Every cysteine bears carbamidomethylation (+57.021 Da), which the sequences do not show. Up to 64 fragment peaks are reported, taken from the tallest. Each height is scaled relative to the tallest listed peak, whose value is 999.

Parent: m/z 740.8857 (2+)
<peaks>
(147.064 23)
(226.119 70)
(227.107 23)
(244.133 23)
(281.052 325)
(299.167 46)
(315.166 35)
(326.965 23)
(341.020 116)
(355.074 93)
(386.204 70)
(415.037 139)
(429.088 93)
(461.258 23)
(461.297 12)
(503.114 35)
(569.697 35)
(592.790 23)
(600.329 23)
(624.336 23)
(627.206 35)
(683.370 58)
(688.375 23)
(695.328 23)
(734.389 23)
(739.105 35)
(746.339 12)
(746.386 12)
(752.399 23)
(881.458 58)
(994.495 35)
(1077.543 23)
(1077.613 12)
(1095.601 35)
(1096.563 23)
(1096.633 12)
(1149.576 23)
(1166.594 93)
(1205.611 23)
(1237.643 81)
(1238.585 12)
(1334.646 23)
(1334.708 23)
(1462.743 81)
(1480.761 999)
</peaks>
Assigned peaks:
* 624.336 = y5
* 752.399 = y6
* 1166.594 = y10
* 1237.643 = y11
* 683.370 = y12 2+
* 244.133 = b2
* 315.166 = b3
* 386.204 = b4
* 600.329 = b6
* 1077.543 = b10
* 1205.611 = b11
* 1334.646 = b12
* 734.389 = y6-H2O
* 1149.576 = y10-NH3
* 226.119 = b2-H2O
* 227.107 = b2-NH3
* 1480.761 = prec
Possible peptides: {"DKAATLEQYGKEK": "99%"}
Modifications: none
Theoretical neutral mass: 1479.7569 Da
Precursor mass error: -0.1 ppm
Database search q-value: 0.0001

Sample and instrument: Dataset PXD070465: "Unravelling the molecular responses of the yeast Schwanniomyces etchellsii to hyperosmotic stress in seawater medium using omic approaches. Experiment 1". Recorded for this sample: organism: Schwanniomyces etchellsii; strain: CECT 11406; material: yeast cells. The proteins were cleaved with trypsin. The spectra were recorded on TripleTOF 6600+.